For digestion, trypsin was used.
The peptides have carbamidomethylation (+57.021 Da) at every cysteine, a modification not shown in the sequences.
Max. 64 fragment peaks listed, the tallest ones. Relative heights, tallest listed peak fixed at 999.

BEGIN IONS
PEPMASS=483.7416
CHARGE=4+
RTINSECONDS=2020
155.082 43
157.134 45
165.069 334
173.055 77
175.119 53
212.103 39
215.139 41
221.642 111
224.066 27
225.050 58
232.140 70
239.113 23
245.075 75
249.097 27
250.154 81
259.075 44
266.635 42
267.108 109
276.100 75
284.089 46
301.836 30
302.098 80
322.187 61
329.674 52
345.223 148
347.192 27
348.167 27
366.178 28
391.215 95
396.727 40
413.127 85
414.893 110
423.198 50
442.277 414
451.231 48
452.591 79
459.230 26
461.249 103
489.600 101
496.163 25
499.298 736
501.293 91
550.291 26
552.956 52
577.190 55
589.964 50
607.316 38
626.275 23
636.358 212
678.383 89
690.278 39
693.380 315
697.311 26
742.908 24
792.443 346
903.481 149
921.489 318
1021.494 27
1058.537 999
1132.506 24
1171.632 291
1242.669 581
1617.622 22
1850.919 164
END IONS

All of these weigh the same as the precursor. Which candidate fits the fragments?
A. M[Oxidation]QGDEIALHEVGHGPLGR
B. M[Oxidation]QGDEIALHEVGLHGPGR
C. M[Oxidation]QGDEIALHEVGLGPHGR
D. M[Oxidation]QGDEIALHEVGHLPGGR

Choice A (M[Oxidation]QGDEIALHEVGHGPLGR).

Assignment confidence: firm
Ions assigned: 155.082 int(GP), 173.055 int(GD), 175.119 y1, 212.103 b2-CH4SO, 221.642 y4 2+, 232.140 y2, 239.113 int(HE-CO), 245.075 int(DE), 249.097 int(HE-H2O), 250.154 y5 2+, 259.075 b2-NH3, 267.108 int(HE), 276.100 b2, 284.089 int(GDE-H2O), 302.098 int(GDE), 322.187 int(ALH), 345.223 y3, 347.192 y7 2+, 348.167 int(HEV-H2O), 366.178 int(HEV), 391.215 y11 3+, 396.727 y8 2+, 414.893 y12 3+, 423.198 int(HEVG), 442.277 y4, 451.231 int(ALHE), 452.591 y13 3+, 461.249 y9 2+, 499.298 y5, 552.956 y16 3+, 577.190 b5, 626.275 b6-CH4SO, 636.358 y6, 678.383 y13 2+, 690.278 b6, 693.380 y7, 697.311 b7-CH4SO, 742.908 y14 2+, 792.443 y8, 903.481 y9-H2O, 921.489 y9, 1058.537 y10, 1171.632 y11, 1242.669 y12